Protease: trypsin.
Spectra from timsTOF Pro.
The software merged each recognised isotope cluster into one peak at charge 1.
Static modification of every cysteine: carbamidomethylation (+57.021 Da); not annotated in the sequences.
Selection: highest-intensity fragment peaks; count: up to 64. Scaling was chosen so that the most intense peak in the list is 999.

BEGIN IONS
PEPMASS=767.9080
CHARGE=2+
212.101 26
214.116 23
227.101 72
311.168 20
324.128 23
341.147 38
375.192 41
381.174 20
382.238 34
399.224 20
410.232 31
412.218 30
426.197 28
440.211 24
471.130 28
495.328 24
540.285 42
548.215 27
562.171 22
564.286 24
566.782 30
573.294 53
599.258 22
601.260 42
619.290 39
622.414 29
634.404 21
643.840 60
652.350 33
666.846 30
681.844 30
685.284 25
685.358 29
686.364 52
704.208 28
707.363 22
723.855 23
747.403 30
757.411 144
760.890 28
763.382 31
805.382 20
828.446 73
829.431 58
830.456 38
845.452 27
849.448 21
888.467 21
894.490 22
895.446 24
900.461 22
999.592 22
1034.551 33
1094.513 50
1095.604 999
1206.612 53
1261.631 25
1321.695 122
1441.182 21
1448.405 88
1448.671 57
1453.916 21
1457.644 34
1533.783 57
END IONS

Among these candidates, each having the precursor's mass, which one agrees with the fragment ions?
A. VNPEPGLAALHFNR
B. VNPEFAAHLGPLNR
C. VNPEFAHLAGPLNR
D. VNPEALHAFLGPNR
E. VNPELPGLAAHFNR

The answer is A. Matched b and y ions: 11 for A, 5 for B, 5 for C, 5 for D and 8 for E.

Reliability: 99%
Peak labels:
internal NP 212.101
b2 214.116
internal PE 227.101
b3 311.168
internal NPE 341.147
internal PEPG 381.174
a4 412.218
b4 440.211
y4 573.294
y12-H2O^2 652.350
y5 686.364
b7 707.363
y6 757.411
y7 828.446
b9 849.448
y10 1095.604
y12 1321.695